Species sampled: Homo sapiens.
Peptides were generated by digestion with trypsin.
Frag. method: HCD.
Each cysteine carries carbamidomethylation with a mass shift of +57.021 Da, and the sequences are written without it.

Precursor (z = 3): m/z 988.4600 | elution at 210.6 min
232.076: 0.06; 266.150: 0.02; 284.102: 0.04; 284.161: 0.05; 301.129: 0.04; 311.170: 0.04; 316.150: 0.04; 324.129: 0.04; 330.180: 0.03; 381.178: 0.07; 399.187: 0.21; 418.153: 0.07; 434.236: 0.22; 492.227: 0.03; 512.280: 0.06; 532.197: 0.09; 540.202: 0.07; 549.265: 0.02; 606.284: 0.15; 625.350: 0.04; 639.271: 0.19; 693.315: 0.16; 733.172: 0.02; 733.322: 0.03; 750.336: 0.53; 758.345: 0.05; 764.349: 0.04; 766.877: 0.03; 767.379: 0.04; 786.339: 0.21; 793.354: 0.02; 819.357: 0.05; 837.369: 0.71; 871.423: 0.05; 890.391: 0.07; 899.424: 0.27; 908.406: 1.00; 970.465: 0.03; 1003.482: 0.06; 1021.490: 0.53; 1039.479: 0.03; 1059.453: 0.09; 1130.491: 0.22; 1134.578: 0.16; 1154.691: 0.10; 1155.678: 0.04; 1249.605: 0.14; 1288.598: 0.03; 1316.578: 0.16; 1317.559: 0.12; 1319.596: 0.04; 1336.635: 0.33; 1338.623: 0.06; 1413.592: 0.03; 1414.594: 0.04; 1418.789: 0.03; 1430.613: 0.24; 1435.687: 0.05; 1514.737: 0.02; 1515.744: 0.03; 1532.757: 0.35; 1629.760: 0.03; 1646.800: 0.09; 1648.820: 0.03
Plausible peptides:
  GHESEVFICAWNPVSDLLASGSGDSTAR picked at isotope +1	fairly confident, 90%
PTMs: only the fixed ones | Share of listed intensity explained: 90% | Bonds covered: 21 of 27 | Observed mass: 2962.358 Da (M+1 peak) | Order not fixed by the main ion series: G1-E3, S4-E5, S25-R28
Interpreted peaks:
- int CA, 232.08
- int PVS-18, 266.15
- int PVS, 284.16
- int WN, 301.13
- int NPV, 311.17
- int SEV, 316.15
- b3, 324.13
- y3-17, 330.18
- int PVSD, 399.19
- int CAW, 418.15
- y4, 434.24
- int FICA, 492.23
- int CAWN, 532.20
- b5, 540.20
- y5, 549.27
- y6, 606.28
- int PVSDLL, 625.35
- b6, 639.27
- y7, 693.32
- y8, 750.34
- a7, 758.35
- b13^2+, 764.35
- y16^2+, 766.88
- y16^2+ iso1, 767.38
- b7, 786.34
- y9-18, 819.36
- y9, 837.37
- y10-18, 890.39
- b8, 899.42
- y10, 908.41
- y11-18, 1003.48
- y11, 1021.49
- b9, 1059.45
- b10, 1130.49
- y12, 1134.58
- y13, 1249.61
- b11, 1316.58
- y14-17, 1319.60
- y14, 1336.64
- b12-17, 1413.59
- b12-17 iso1, 1414.59
- b12, 1430.61
- y15, 1435.69
- y16-18, 1514.74
- y16-17, 1515.74
- y16, 1532.76
- y17-17, 1629.76
- y17, 1646.80